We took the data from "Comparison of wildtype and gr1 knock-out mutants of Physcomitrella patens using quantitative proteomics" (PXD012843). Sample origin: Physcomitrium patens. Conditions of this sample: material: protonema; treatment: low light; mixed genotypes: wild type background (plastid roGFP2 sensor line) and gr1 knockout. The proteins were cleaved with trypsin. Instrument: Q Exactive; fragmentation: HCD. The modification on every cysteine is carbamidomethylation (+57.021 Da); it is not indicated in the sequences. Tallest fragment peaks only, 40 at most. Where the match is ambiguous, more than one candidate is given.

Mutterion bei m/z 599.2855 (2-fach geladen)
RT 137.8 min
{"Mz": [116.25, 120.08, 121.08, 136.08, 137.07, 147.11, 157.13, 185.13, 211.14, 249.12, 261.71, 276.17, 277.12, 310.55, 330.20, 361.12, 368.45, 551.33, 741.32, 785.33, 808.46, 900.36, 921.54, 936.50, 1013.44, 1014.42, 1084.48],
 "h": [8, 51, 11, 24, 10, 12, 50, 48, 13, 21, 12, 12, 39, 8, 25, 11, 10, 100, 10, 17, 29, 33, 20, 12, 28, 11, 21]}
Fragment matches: imm F = 120.08 | y1 = 147.11 | a2 = 157.13 | b2 = 185.13 | int(CEA) = 361.12 | y6 = 785.33 | y7 = 900.36 | y8 = 1013.44 | y9 = 1084.48
First choice: IAIDFCEAMK
Estimated probability: 99%
Chemical formula: C52H84N12O16S2
Bonds covered: 5 of 9
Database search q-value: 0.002
Protein: L-ascorbate peroxidase (LOC112273052, A0A2K1L9S9)
Organism: Physcomitrium patens
Precursor neutral mass: 1196.556 Da